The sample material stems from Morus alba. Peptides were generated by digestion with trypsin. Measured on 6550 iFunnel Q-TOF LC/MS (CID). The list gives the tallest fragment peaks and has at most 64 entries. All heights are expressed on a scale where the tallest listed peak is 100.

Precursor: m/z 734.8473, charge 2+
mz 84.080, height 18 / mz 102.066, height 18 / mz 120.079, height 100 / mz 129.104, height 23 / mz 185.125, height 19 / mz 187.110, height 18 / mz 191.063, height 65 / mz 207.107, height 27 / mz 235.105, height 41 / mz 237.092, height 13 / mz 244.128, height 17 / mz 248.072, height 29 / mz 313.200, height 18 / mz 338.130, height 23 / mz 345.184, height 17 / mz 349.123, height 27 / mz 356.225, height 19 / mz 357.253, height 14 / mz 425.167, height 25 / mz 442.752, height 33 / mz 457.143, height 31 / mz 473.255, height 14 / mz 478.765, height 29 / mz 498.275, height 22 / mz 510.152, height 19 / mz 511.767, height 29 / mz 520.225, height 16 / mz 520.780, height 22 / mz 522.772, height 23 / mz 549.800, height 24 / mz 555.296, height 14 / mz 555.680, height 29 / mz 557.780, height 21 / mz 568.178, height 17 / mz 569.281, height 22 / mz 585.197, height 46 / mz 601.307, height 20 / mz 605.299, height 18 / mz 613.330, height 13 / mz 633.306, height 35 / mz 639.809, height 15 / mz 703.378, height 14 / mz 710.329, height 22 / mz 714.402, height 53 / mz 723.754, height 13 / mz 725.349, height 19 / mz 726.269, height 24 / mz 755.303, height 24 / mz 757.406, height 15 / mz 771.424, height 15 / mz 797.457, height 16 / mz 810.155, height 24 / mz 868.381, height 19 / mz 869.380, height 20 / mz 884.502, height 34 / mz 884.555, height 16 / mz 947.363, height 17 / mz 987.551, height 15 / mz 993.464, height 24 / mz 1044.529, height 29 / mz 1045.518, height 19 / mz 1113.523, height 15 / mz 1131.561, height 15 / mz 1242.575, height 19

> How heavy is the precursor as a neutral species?
Taking the proton mass 1.00728 off the m/z and then multiplying by 2 gives 1467.680 Da.

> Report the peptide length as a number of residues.
Its length is 13 residues.

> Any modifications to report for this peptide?
Yes: carbamidomethylation on C3 and carbamidomethylation on C9.

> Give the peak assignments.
{"y2 +DG": 191.063, "y3 +F": 338.130, "y4 +S": 425.167, "y5 +C[Carbamidomethyl]": 585.197, "y7 +GL": 755.303, "y8 +I": 868.381, "b4": 473.255, "b5 +Q": 601.307, "b6 +I": 714.402, "b7 +G": 771.424, "b8 +L": 884.502, "b8²⁺": 442.752, "b9 +C[Carbamidomethyl]": 1044.529, "b9²⁺": 522.772, "b10 +S": 1131.561, "b11²⁺ +F": 639.809, "b10-NH3²⁺": 557.780, "immonium K-NH3": 84.080, "immonium F": 120.079, "y8 isotope": 869.380}

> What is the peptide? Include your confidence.
KIC[Carbamidomethyl]AQIGLC[Carbamidomethyl]SFDG
P(correct): 99%

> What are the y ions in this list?
y2, y3, y4, y5, y7 and y8.